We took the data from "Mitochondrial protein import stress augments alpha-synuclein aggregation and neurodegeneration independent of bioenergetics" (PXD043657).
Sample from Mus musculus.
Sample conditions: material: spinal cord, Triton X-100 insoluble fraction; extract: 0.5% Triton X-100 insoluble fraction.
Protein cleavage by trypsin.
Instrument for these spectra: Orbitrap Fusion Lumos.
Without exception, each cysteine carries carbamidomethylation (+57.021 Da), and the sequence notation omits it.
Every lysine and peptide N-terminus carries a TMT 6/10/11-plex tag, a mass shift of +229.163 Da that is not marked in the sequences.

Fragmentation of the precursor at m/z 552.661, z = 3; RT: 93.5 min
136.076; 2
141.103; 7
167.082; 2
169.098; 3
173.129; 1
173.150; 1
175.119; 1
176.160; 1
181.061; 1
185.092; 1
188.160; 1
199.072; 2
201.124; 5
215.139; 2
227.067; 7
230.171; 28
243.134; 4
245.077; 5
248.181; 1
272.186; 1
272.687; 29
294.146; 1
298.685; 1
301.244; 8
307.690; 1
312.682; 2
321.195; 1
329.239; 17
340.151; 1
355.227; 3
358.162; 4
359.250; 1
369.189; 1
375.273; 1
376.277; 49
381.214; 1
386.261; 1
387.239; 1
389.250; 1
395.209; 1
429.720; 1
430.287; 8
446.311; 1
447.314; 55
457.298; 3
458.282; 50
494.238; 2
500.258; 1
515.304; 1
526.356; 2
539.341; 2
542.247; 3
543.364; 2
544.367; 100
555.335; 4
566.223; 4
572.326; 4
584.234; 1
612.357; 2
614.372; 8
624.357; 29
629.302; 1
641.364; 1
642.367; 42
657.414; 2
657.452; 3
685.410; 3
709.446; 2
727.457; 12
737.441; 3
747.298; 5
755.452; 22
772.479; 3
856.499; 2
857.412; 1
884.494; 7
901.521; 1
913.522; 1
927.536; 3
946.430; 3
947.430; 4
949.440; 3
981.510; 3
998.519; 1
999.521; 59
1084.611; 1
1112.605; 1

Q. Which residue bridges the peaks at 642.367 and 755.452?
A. A residue mass of 113.084, that of leucine or isoleucine (L/I), matches the observed gap of 113.085.

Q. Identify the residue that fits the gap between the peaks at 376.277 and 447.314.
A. Delta = 71.037; match: alanine (A) (residue mass 71.037).

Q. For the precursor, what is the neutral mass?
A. 1654.961 Da, where the mass equals 3 times (m/z − 1.00728).

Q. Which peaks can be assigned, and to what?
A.
int(PA-CO) 141.103
int(PS-H2O) 167.082
int(PA) 169.098
int(SL-CO) 173.129
int(PS) 185.092
int(SL) 201.124
int(LE-CO) 215.139
int(ED-H2O) 227.067
cleaved tag 230.171
int(LE) 243.134
int(ED) 245.077
y3^2+ 272.687
a1 301.244
b1 329.239
int(LED-H2O) 340.151
int(LED) 358.162
y1-NH3 359.250
y1 376.277
a2 430.287
y2 447.314
b2 458.282
y3-H2O 526.356
int(PSLED) 542.247
y3 544.367
b3 555.335
a4 614.372
b4-H2O 624.357
b4 642.367
y4 657.452
a5 727.457
b5-H2O 737.441
b5 755.452
y5 772.479
a6 856.499
b6 884.494
y6 901.521
b7-H2O 981.510
b7 999.521
y8-NH3 1084.611
b8 1112.605

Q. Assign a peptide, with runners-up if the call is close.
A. VEPSLEDLPAK
Confidence: near certain
Likely also present: GVEGLIDIENPNR/3 at m/z 552.31, with y1 175.119, b2 386.261, y4 500.258, b3 515.304, b4 572.326, y5 629.302, b5 685.410, y7 857.412, b7 913.522